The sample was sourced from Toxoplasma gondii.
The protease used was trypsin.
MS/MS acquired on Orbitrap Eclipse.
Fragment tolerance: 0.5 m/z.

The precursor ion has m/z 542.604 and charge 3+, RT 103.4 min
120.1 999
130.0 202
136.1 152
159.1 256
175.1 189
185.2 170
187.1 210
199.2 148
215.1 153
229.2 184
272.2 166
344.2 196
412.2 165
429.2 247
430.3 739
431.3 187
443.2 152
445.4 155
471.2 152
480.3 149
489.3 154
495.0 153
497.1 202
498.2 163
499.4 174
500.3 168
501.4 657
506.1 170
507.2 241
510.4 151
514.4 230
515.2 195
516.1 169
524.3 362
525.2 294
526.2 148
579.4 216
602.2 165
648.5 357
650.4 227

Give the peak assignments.
175.1	y1 +R
272.2	y2 +P
430.3	y4 +SA
501.4	y5 +A
648.5	y6 +F
499.4	y9++ +DSF
429.2	b3 +ELW
412.2	y4-H2O or b3-NH3
120.1	Imm-F
159.1	Imm-W
431.3	y4 iso1

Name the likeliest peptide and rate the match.
ELWSIDSFFASAPR
Assignment confidence: very strong

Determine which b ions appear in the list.
b3.

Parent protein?
Glycosyltransferase family protein (TGME49_266320, S8EZ51), residues 583 to 596.